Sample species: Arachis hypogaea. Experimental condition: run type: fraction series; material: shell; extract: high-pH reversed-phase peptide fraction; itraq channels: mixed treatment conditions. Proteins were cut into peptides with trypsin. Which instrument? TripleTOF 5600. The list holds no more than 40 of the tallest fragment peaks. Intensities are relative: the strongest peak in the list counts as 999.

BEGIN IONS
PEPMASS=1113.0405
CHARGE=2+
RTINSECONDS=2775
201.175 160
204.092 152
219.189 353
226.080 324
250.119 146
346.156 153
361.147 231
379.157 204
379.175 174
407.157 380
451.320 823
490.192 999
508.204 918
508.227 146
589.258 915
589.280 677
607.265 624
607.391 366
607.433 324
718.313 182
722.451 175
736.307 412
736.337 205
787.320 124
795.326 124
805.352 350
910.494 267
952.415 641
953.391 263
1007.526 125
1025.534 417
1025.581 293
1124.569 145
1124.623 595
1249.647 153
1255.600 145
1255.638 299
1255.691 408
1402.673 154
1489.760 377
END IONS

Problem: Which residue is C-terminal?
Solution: Lysine, i.e. K.

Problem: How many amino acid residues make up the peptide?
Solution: Residues: 17.

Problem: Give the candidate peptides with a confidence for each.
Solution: [Acetyl]-SNYTVESFMVDSTDGVK[iTRAQ8plex]
P(correct): 0.99
Other contenders: none in contention

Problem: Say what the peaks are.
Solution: {"y1": 451.320, "y7": 1025.534, "y8": 1124.623, "y9": 1255.638, "y11": 1489.760, "b3": 407.157, "b4": 508.204, "b5": 607.265, "b6": 736.307, "y7-H2O": 1007.526, "b2-H2O": 226.080, "b4-H2O": 490.192, "b5-H2O": 589.258, "b6-H2O": 718.313, "b7-H2O": 805.352, "b8-H2O": 952.415, "b8-NH3": 953.391, "a3": 379.157}

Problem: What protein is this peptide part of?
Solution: Xaa-Pro dipeptidyl-peptidase-like domain-containing protein (Ahy_B09g099455, A0A444XTX1), residues 2 to 18.

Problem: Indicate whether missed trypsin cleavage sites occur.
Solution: Zero missed sites.